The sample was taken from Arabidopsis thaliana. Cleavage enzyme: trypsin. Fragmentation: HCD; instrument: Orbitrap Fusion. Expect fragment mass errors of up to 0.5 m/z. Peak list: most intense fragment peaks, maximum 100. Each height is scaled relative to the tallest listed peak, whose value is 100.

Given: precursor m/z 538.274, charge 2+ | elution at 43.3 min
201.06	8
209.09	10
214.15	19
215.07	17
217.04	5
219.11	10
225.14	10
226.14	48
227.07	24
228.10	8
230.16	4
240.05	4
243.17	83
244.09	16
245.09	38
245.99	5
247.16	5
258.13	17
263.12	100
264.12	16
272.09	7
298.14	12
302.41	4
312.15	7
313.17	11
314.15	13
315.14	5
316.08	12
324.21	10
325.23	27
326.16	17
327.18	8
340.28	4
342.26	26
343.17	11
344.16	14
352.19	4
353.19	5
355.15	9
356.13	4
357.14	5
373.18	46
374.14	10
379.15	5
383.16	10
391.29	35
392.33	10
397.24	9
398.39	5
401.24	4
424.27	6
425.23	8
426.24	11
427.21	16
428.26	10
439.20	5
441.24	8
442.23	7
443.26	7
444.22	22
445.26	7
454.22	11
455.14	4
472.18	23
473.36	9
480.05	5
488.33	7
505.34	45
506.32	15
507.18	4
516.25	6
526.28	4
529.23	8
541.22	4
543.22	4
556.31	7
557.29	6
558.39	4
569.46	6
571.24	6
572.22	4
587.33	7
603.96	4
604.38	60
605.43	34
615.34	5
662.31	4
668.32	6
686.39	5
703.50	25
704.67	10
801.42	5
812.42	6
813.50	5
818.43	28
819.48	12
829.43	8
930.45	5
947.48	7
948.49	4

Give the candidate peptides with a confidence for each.
  GAEDVVNKPF: almost certain, 99%

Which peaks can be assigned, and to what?
263.12 = y2, 604.38 = y5, 373.18 = b4, 505.34 = y4, 245.09 = y2-H2O, 391.29 = y3, 818.43 = y7, 703.50 = y6, 472.18 = b5, 444.22 = a5, 258.13 = b3, 506.32 = y4 13C, 819.48 = y7 13C, 454.22 = b5-H2O, 704.67 = y6 13C, 392.33 = y3 13C, 374.14 = b4 13C, 355.15 = b4-H2O, 473.36 = b5 13C, 587.33 = y5-NH3, 947.48 = y8, 571.24 = b6, 668.32 = b7-NH3, 686.39 = y6-NH3, 930.45 = y8-NH3, 801.42 = y7-NH3, 230.16 = a3, 240.05 = b3-H2O, 455.14 = b5-H2O 13C, 948.49 = y8 13C

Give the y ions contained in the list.
y2, y3, y4, y5, y6, y7 and y8.

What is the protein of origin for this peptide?
Pleckstrin homology domain-containing protein 1 (PH1, Q9ST43), residues 85 to 94.

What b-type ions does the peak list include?
b3, b4, b5 and b6.